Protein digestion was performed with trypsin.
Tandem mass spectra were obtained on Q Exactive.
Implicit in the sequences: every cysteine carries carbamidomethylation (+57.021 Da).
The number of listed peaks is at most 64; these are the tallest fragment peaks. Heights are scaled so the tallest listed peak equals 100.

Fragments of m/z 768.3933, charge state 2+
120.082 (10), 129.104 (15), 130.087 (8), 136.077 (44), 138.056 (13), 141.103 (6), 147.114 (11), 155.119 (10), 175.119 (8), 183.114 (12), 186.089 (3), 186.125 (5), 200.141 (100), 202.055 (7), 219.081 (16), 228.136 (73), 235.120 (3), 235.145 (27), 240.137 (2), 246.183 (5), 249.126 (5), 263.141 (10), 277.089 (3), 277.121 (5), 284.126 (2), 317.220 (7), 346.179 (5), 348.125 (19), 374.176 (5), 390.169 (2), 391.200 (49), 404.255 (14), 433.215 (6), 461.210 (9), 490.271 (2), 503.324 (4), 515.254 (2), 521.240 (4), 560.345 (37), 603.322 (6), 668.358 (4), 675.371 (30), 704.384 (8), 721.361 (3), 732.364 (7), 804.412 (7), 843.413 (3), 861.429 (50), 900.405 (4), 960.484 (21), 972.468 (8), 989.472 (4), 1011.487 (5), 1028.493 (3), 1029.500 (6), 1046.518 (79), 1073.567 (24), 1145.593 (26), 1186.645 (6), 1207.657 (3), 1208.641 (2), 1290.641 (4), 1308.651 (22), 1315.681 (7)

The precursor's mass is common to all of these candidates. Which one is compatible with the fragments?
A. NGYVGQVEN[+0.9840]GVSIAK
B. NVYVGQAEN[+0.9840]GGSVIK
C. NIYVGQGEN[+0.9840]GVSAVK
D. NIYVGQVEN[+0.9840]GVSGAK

NIYVGQGEN[+0.9840]GVSAVK, candidate C. Matched fragment ions of the b and y series: 1 for A, 6 for B, 16 for C and 9 for D.

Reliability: confident
Peak assignments:
mz,ion
200.141,a2
1046.518,y11
228.136,b2
861.429,y9
391.200,b3
136.077,imm Y
560.345,y6
675.371,y7
235.145,int. YV-28
1145.593,y12
1308.651,y13
129.104,y1-18
404.255,y4
147.114,y1
263.141,int. YV
130.087,y1-17
972.468,y10-17
732.364,b7
317.220,y3
804.412,y8
1029.500,y11-17
246.183,y2
374.176,b3-17
503.324,y5
1290.641,y13-18
1028.493,y11-18
186.089,int. GQ
843.413,b8-18
515.254,y11-17(2+)
490.271,b4